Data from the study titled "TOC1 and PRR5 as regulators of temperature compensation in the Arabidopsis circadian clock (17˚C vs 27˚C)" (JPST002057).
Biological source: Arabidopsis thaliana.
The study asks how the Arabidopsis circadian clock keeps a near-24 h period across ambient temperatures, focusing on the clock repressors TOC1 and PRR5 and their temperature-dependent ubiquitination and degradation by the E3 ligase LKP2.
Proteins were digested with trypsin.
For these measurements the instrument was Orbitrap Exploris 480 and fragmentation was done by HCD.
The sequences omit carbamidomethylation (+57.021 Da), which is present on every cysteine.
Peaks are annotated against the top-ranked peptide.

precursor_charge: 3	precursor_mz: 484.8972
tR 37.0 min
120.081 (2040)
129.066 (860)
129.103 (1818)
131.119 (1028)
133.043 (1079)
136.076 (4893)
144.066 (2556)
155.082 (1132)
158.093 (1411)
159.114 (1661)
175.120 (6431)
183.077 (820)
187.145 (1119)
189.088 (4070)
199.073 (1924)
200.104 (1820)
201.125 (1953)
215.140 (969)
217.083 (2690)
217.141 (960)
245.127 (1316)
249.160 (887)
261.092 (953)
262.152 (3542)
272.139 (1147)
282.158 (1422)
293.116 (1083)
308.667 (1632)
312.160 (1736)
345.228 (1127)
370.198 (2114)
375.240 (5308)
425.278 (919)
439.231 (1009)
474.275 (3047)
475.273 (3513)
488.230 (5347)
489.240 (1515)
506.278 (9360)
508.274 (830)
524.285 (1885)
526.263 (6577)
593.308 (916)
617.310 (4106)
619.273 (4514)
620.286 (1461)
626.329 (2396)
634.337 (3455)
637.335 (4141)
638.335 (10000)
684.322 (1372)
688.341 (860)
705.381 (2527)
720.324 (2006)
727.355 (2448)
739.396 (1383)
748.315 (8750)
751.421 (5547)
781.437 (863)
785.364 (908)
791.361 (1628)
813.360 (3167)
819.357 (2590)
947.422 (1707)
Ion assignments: 158.093: y_1-NH3, 175.120: y_1, 245.127: y_2-NH3, 262.152: y_2, 308.667: y_5-H2O 2+, 375.240: y_3, 488.230: b_4, 506.278: y_4, 617.310: y_5-NH3, 619.273: b_5, 634.337: y_5, 705.381: y_6, 720.324: a_6, 748.315: b_6, 791.361: a_7, 819.357: b_7
Proposed sequence: MRAEMEAQMLSR - 0.99
Modifications: none | Share of listed intensity explained: 39% | Bonds covered: 8 of 11 | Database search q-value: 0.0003 | Precursor neutral mass: 1451.670 Da | Order taken from the database: M1-E4